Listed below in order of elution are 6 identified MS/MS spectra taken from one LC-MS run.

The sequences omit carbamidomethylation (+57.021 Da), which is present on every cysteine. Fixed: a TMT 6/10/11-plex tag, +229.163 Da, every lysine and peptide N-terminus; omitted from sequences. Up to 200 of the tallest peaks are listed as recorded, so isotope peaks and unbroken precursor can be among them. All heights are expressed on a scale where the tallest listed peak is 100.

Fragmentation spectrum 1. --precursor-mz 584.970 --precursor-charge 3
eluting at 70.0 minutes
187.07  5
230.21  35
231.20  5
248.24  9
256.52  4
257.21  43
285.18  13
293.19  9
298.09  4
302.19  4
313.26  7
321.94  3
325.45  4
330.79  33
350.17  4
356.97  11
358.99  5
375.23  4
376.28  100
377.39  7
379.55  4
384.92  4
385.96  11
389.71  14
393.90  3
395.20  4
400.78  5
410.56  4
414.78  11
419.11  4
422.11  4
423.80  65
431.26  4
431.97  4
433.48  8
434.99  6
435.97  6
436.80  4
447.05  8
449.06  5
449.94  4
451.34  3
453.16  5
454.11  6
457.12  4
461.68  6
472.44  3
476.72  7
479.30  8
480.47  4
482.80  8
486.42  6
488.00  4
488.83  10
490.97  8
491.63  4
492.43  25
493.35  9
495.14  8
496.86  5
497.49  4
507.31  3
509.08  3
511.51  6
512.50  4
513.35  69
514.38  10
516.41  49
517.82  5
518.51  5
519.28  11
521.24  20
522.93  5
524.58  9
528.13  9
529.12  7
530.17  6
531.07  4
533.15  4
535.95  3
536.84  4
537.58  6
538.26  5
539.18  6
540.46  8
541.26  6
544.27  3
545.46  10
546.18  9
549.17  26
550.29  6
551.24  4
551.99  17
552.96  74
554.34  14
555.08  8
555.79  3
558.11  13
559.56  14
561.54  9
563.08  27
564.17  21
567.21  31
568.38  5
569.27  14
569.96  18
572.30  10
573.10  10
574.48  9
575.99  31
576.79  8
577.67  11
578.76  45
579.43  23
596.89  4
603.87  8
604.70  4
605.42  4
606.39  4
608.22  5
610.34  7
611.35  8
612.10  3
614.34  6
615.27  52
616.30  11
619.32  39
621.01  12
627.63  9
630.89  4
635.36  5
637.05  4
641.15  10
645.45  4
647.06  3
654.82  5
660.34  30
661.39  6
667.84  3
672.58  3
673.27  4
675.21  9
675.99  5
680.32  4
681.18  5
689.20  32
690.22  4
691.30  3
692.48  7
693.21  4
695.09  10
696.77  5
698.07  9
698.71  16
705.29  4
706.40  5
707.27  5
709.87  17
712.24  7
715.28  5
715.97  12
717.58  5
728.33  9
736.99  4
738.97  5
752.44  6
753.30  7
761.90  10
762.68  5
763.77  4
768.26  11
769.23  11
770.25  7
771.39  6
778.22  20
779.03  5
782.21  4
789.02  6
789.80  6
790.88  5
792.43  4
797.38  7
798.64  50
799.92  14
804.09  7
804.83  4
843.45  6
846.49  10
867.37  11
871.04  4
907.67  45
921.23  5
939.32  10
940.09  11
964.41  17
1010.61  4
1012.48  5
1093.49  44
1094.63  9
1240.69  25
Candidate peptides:
  NGDVYEGEFHK | very strong, 99%
Cleavages seen: 8 of 10
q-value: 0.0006
Protein match: MORN motif protein (PAPYR_3775, A0ABQ8UNL6)
Organism: Paratrimastix pyriformis
Interpreted peaks: 257.21 [y2++]; 330.79 [y3++]; 376.28 [y1]; 377.39 [y1 M+1]; 389.71 [b5++]; 423.80 [y5++]; 513.35 [y2]; 514.38 [y2 M+1]; 516.41 [b3]; 569.96 [y7++]; 615.27 [b4]; 616.30 [b4 M+1]; 619.32 [y8++]; 621.01 [b9++]; 660.34 [y3]; 661.39 [y3 M+1]; 689.20 [b10++]; 778.22 [b5]; 779.03 [b5 M+1]; 846.49 [y5]; 907.67 [b6]; 964.41 [b7]; 1093.49 [b8]; 1094.63 [b8 M+1]; 1240.69 [b9]

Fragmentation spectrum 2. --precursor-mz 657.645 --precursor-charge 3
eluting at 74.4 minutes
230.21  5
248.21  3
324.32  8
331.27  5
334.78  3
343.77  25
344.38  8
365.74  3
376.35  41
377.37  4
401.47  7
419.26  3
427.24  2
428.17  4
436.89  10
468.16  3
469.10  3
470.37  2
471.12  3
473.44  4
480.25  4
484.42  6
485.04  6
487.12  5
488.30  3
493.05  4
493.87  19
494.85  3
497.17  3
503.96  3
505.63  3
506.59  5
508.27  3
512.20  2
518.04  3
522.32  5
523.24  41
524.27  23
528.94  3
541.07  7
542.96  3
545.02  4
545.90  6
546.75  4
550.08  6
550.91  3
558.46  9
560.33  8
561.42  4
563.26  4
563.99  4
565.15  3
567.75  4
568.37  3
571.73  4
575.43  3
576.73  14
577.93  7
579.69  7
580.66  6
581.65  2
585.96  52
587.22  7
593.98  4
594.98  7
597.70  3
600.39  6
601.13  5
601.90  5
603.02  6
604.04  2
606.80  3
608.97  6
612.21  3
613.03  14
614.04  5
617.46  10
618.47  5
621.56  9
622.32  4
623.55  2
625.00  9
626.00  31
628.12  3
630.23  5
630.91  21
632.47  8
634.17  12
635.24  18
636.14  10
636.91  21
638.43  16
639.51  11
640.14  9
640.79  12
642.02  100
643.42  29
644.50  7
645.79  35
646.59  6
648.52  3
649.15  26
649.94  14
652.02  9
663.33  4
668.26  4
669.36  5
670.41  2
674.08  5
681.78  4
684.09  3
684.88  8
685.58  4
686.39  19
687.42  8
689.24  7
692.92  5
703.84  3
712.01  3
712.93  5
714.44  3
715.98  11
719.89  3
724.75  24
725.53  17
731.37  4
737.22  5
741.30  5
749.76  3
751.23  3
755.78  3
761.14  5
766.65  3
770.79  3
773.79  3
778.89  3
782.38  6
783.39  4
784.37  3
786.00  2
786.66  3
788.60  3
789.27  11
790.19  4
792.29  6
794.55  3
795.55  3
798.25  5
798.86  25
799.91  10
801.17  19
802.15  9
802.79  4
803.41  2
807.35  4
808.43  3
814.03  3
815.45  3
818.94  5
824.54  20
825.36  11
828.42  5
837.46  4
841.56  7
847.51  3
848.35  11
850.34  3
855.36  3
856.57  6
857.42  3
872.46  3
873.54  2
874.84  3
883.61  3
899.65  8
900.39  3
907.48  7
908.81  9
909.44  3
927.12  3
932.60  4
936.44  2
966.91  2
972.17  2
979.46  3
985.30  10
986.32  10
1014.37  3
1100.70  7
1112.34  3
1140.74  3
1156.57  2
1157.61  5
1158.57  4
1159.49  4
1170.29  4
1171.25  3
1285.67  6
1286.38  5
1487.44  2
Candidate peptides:
  GYYADGENADYM(+15.99)K | very strong, 99%
Cleavages seen: 7 of 12
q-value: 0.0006
Protein match: N-alpha-acetyltransferase 11 (PAPYR_2324, A0ABQ8US57)
Organism: Paratrimastix pyriformis
Interpreted peaks: 343.77 [y3++]; 376.35 [y1]; 377.37 [y1 M+1]; 436.89 [y5++]; 493.87 [y6++]; 523.24 [y2]; 558.46 [y7++]; 576.73 [b9-H2O++]; 585.96 [b9++]; 634.17 [b10-H2O++]; 643.42 [b10++]; 686.39 [y3]; 687.42 [y3 M+1]; 715.98 [b11-H2O++]; 724.75 [b11++]; 789.27 [b12-H2O++]; 801.17 [y4]; 802.15 [y4 M+1]; 872.46 [y5]; 985.30 [b7]

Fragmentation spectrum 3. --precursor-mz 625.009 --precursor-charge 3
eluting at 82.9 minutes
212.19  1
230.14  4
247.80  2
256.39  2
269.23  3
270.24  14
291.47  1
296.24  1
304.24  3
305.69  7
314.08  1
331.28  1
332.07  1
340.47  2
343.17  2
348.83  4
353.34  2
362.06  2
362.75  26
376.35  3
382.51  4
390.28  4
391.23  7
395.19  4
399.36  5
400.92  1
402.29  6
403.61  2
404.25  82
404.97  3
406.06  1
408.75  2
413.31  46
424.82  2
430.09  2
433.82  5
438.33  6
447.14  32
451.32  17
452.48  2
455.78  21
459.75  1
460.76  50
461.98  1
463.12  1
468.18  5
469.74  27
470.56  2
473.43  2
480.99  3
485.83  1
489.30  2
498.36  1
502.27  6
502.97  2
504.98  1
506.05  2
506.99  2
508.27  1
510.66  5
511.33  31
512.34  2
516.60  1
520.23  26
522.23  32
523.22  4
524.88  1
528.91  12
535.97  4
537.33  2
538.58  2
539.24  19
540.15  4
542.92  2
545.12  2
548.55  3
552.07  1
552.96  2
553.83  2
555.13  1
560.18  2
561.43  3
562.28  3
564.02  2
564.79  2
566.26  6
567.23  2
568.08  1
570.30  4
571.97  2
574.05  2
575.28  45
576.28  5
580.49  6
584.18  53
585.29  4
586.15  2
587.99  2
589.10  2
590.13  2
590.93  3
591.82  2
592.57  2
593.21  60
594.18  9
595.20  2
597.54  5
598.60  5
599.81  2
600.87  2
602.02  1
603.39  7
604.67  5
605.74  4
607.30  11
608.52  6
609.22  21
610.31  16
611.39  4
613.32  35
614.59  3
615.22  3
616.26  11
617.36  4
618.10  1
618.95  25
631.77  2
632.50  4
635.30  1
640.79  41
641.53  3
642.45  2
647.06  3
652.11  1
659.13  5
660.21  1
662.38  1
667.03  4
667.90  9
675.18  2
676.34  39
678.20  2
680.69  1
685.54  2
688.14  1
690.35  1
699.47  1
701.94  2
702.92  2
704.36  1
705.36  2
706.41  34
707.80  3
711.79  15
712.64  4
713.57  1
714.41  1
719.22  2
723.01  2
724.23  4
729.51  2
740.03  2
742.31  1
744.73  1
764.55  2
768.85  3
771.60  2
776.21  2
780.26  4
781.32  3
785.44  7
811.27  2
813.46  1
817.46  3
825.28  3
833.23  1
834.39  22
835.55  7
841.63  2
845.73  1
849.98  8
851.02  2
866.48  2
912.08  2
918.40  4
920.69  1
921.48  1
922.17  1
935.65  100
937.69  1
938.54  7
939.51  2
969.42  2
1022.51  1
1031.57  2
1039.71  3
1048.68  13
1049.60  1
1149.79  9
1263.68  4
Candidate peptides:
  TAHANTITQLAAFER | very strong, 99%
Cleavages seen: 13 of 14
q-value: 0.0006
Protein match: Arp2/3 complex 41 kDa subunit (PAPYR_2099, A0ABQ8USK1)
Organism: Paratrimastix pyriformis
Interpreted peaks: 270.24 [b3++]; 362.75 [b5++]; 402.29 [b2]; 413.31 [b6++]; 451.32 [y3]; 452.48 [y3 M+1]; 460.76 [b7-H2O++]; 468.18 [y8++]; 469.74 [b7++]; 511.33 [a3]; 520.23 [b8++]; 522.23 [y4]; 523.22 [y4 M+1]; 539.24 [b3]; 540.15 [b3 M+1]; 575.28 [y10++]; 584.18 [b9++]; 593.21 [y5]; 594.18 [y5 M+1]; 618.95 [p-H2O+++]; 640.79 [b10++]; 676.34 [b11++]; 706.41 [y6]; 711.79 [b12++]; 785.44 [b13++]; 834.39 [y7]; 835.55 [y7 M+1]; 849.98 [b14++]; 935.65 [y8]; 938.54 [b7]; 939.51 [b7 M+1]; 1048.68 [y9]; 1049.60 [y9 M+1]; 1263.68 [y11]

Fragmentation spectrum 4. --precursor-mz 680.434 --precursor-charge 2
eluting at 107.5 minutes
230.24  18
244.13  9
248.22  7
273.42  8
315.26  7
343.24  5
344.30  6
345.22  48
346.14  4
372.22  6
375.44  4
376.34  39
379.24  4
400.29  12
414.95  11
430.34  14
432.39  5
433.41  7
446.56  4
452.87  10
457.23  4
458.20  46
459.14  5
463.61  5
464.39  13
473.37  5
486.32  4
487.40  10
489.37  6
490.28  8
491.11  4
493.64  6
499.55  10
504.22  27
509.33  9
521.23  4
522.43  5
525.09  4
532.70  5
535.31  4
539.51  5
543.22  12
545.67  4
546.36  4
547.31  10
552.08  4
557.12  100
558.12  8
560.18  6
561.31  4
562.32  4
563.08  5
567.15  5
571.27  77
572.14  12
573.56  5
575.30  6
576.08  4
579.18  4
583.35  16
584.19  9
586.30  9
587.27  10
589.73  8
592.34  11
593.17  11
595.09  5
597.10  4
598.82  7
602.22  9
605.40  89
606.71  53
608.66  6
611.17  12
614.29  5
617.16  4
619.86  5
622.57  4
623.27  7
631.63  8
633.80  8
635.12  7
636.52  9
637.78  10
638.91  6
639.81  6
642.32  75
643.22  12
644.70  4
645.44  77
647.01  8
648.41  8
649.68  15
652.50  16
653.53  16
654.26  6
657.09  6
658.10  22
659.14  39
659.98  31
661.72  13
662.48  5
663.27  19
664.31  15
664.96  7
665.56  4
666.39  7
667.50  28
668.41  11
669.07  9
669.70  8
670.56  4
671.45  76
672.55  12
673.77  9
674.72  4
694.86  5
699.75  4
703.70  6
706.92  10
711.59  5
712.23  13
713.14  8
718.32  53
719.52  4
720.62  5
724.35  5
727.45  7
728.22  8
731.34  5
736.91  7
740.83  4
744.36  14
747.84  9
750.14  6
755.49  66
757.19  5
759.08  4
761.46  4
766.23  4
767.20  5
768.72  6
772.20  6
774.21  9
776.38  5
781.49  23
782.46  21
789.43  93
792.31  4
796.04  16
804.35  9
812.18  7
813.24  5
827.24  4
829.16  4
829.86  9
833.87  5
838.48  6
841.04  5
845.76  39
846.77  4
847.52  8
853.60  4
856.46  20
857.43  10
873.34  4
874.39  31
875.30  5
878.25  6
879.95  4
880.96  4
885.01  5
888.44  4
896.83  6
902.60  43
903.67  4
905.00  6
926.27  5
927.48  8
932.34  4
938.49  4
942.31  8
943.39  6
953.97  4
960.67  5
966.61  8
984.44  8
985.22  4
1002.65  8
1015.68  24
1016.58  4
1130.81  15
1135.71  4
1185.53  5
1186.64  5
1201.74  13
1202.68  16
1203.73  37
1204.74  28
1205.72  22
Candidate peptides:
  DLLAITQK | very strong, 99%
Cleavages seen: 7 of 7
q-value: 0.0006
Protein match: Methyltransferase type 12 (PAPYR_4946, A0ABQ8UIU3)
Organism: Paratrimastix pyriformis
Interpreted peaks: 345.22 [b1]; 376.34 [y1]; 430.34 [a2]; 458.20 [b2]; 459.14 [b2 M+1]; 504.22 [y2]; 543.22 [a3]; 571.27 [b3]; 572.14 [b3 M+1]; 605.40 [y3]; 642.32 [b4]; 643.22 [b4 M+1]; 671.45 [p-H2O++]; 718.32 [y4]; 755.49 [b5]; 789.43 [y5]; 838.48 [b6-H2O]; 856.46 [b6]; 857.43 [b6 M+1]; 902.60 [y6]; 903.67 [y6 M+1]; 984.44 [b7]; 1015.68 [y7]; 1016.58 [y7 M+1]

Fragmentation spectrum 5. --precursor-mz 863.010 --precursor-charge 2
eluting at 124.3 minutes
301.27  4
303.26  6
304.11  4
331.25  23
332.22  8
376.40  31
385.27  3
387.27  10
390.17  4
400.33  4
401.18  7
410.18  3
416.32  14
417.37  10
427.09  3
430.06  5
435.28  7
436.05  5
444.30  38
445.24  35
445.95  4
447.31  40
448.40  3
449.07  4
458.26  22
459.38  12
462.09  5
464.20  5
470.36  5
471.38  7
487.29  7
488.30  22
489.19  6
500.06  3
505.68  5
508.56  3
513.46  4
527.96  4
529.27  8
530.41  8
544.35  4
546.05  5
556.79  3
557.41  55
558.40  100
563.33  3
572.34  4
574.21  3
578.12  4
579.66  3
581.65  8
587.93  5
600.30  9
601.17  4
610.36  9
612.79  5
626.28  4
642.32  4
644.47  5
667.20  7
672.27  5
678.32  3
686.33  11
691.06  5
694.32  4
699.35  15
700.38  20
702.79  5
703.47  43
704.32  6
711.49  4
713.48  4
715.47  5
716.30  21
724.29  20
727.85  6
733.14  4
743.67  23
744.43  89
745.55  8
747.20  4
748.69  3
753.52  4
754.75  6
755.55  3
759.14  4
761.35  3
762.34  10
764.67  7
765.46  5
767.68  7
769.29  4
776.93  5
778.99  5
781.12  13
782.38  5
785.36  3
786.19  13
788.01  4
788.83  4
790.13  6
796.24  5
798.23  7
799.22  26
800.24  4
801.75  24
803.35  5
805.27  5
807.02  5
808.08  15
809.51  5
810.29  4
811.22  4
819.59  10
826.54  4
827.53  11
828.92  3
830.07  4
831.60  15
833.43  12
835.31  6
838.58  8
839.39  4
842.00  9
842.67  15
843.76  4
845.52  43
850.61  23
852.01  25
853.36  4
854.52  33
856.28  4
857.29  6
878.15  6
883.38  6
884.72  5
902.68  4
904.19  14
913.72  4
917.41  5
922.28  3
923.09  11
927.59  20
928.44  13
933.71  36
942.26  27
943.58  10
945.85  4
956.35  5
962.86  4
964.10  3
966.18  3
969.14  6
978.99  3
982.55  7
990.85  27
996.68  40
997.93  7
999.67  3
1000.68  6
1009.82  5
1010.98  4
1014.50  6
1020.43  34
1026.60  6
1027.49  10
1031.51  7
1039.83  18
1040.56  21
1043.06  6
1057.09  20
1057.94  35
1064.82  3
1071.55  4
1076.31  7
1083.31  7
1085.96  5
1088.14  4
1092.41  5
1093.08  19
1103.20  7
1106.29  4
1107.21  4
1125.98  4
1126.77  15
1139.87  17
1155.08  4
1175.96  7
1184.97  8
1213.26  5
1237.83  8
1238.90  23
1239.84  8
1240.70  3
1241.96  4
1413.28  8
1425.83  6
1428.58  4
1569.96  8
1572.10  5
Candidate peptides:
  AGELVVAGLVVPSER | strong, 90%
Cleavages seen: 7 of 14
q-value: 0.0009
Protein match: Exportin 5 (PAPYR_5559, A0ABQ8UH65)
Organism: Paratrimastix pyriformis
Interpreted peaks: 301.27 [b1]; 487.29 [b3]; 488.30 [y4]; 489.19 [y4 M+1]; 600.30 [b4]; 601.17 [b4 M+1]; 686.33 [y6]; 699.35 [b5]; 838.58 [y8-H2O]; 839.39 [y8-H2O M+1]; 927.59 [y9]; 928.44 [y9 M+1]; 1026.60 [y10]; 1039.83 [b9]; 1237.83 [b11]; 1238.90 [y12]; 1239.84 [y12 M+1]

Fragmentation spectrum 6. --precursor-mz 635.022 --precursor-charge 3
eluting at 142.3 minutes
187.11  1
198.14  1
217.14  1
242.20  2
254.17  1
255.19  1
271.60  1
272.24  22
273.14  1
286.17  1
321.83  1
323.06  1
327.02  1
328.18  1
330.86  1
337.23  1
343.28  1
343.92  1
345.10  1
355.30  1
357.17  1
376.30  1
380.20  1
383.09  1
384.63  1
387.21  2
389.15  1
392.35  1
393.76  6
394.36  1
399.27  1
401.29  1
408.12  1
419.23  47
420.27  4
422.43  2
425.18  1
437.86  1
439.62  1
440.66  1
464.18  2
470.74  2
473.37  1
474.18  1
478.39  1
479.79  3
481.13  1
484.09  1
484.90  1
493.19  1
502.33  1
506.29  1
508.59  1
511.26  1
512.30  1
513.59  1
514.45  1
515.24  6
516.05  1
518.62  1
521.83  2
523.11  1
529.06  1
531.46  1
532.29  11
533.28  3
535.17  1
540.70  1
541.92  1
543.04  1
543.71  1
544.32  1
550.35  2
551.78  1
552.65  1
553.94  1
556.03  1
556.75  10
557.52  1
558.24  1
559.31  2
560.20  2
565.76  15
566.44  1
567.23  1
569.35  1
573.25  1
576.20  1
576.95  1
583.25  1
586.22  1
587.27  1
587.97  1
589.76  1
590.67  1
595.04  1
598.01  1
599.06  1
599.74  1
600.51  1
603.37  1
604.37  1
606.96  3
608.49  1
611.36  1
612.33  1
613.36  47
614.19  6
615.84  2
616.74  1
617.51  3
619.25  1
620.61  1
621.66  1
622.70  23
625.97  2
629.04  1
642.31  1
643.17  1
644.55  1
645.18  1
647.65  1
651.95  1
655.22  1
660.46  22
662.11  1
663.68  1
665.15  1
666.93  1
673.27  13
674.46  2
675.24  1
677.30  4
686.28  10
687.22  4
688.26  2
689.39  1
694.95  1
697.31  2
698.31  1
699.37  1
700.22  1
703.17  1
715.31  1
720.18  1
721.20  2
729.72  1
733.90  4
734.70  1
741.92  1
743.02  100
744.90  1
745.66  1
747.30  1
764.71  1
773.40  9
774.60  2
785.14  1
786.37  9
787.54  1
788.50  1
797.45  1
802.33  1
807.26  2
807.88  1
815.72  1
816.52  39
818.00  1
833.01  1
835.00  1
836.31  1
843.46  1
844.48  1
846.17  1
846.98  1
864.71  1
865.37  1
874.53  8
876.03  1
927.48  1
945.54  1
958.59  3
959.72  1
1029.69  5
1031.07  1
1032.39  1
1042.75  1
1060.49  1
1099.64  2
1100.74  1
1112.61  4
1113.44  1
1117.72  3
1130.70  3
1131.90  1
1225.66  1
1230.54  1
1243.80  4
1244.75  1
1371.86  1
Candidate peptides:
  NDTLLGDATIQLFPR | very strong, 99%
Cleavages seen: 9 of 14
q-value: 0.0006
Protein match: G domain-containing protein (PAPYR_382, A0ABQ8UYD6)
Organism: Paratrimastix pyriformis
Interpreted peaks: 272.24 [y2]; 419.23 [y3]; 420.27 [y3 M+1]; 479.79 [b7++]; 532.29 [y4]; 533.28 [y4 M+1]; 550.35 [y10-H2O++]; 556.75 [b9-H2O++]; 559.31 [y10++]; 565.76 [b9++]; 606.96 [y11-H2O++]; 613.36 [b10-H2O++]; 615.84 [y11++]; 622.70 [b10++]; 660.46 [y5]; 673.27 [b4]; 674.46 [b4 M+1]; 677.30 [b11-H2O++]; 686.28 [b11++]; 733.90 [b12-H2O++]; 743.02 [b12++]; 773.40 [y6]; 774.60 [y6 M+1]; 786.37 [b5]; 787.54 [b5 M+1]; 816.52 [b13++]; 874.53 [y7]; 958.59 [b7]; 959.72 [b7 M+1]; 1029.69 [b8]; 1099.64 [y10-H2O]; 1100.74 [y10-H2O M+1]; 1112.61 [b9-H2O]; 1113.44 [b9-H2O M+1]; 1117.72 [y10]; 1130.70 [b9]; 1131.90 [b9 M+1]; 1243.80 [b10]; 1244.75 [b10 M+1]

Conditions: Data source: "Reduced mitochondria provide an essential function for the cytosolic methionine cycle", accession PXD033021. Derived from Paratrimastix pyriformis. The sample: material: cells; tmt channels: differential centrifugation subcellular fractions (LOPIT). Digestion enzyme: trypsin. Instrument used: Orbitrap Fusion. Fragmentation used: CID. Fragments were measured at unit resolution, so match them within 0.5 m/z.